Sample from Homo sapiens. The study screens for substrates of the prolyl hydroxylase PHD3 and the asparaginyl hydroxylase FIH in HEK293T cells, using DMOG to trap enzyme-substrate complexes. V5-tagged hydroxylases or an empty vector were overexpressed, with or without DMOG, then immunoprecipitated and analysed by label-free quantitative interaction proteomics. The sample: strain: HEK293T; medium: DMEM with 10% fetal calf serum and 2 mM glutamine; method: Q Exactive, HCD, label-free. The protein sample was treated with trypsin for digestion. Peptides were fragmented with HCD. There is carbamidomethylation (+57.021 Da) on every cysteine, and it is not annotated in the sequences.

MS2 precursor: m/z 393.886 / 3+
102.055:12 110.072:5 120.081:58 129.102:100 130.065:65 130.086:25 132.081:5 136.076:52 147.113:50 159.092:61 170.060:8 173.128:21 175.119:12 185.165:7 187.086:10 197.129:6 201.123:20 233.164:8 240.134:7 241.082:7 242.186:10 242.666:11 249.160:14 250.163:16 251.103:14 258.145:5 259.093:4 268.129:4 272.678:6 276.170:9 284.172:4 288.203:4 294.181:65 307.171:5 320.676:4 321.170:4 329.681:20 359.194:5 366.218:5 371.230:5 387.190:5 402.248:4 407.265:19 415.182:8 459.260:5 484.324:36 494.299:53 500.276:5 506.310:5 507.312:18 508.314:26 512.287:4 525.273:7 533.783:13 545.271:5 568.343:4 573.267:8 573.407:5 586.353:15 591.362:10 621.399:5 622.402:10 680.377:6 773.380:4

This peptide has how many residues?
9 residues.

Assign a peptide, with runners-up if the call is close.
LKEEWSLFK
Estimated confidence: 99%

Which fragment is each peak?
102.055 (imm. E), 120.081 (imm. F), 129.102 (y1-H2O), 130.086 (y1-NH3), 147.113 (y1), 159.092 (imm. W), 242.186 (b2), 276.170 (y2-H2O), 294.181 (y2), 371.230 (b3), 387.190 (internal KEE), 407.265 (y3), 494.299 (y4), 500.276 (b4), 525.273 (y8-NH3²⁺), 533.783 (y8²⁺), 573.267 (internal KEEW), 680.377 (y5), 773.380 (b6)

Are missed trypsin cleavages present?
missed=1; after K2.

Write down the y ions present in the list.
y1, y2, y3, y4, y5 and y8.

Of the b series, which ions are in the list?
b2, b3, b4 and b6.